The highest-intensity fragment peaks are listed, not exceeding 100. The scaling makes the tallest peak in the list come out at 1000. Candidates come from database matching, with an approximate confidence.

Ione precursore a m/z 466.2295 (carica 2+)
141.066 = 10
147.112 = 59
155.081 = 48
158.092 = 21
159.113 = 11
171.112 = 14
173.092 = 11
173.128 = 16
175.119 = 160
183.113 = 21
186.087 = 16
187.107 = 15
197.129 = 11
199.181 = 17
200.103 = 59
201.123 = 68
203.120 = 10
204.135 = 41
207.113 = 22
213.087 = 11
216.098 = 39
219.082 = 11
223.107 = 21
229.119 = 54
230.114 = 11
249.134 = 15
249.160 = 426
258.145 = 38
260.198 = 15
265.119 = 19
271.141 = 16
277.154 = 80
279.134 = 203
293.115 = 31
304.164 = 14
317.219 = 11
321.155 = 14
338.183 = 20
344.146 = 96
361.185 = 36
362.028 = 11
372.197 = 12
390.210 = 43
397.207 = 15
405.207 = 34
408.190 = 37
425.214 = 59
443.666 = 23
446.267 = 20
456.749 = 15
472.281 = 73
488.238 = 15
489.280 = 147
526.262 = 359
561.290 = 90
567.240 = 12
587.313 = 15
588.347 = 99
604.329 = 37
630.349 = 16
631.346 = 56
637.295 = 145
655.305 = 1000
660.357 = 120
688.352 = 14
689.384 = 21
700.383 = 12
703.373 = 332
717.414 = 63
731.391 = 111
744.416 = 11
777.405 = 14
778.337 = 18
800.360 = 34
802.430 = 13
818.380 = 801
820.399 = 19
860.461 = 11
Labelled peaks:
175.119: y1 +R
338.183: y2 +Y
425.214: y3 +S
526.262: y4 +T
655.305: y5 +E
277.154: b2 +LY
158.092: y1-NH3
321.155: y2-NH3
408.190: y3-NH3
637.295: y5-H2O
800.360: y6-H2O
249.160: a2
265.119: YE-CO internal
293.115: YE internal
Potential peptides:
1) LYETSYR: 99%
Theoretical neutral mass: 930.4447 Da | Intensity explained: 42% | From protein: General transcription factor 3C polypeptide 4 (GTF3C4, Q9UKN8)

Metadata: Taxon: Homo sapiens. Sample conditions: strain: HCT116; material: cells; treatment: doxorubicin and biotin; dose: doxorubicin 1 µM; biotin 50 µM; time: 24 h; medium: McCoy's 5A with dialyzed FBS; extract: streptavidin enrichment of biotinylated proteins. Proteolysis: trypsin. What were the spectra measured on? Q Exactive. The software merged each recognised isotope cluster into one peak at charge 1.